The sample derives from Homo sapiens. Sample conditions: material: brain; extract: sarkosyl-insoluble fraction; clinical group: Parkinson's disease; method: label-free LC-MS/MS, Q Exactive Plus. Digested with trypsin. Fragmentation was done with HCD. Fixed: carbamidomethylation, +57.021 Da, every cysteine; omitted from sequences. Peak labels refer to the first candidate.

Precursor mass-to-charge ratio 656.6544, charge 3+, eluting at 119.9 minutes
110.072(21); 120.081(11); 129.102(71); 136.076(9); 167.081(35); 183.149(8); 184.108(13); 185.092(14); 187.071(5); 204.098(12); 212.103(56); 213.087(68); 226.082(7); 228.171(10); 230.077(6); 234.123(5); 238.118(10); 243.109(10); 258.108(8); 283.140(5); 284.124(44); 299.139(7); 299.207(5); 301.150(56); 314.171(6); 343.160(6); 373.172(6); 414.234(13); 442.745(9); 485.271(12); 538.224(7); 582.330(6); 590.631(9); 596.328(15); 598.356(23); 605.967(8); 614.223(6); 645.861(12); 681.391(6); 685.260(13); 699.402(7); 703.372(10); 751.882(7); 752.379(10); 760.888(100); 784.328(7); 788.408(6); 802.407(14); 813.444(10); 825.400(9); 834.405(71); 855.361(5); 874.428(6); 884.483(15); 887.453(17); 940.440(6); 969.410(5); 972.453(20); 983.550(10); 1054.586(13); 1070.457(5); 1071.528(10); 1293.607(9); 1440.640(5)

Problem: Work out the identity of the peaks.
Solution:
204.098: y2 +NA
301.150: y3 +P
228.171: b2 +KV
299.207: b3 +A
414.234: b4 +D
485.271: b5 +A
598.356: b6 +L
699.402: b7 +T
813.444: b8 +N
884.483: b9 +A
442.745: b9^2+
983.550: b10 +V
1054.586: b11 +A
596.328: b12^2+ +H
645.861: b13^2+ +V
703.372: b14^2+ +D
760.888: b15^2+ +D
834.405: b16^2+ +M[Oxidation]
187.071: y2-NH3
283.140: y3-H2O
284.124: y3-NH3
681.391: b7-H2O
751.882: b15-H2O^2+
752.379: b15-NH3^2+
825.400: b16-H2O^2+
184.108: PN-CO internal
212.103: PN internal
258.108: ADA internal
110.072: immonium H

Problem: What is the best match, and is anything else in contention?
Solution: KVADALTNAVAHVDDM[Oxidation]PNA
Certainty: 99%
Next best: none

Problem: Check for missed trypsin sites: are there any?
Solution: 1 missed, following K1.

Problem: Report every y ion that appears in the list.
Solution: y2 and y3.

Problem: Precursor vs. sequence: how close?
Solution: Referenced to the computed m/z of 656.6546, the error is -0.2 ppm.

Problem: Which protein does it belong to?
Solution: Hemoglobin subunit alpha (HBA1, P69905), residues 62 to 80.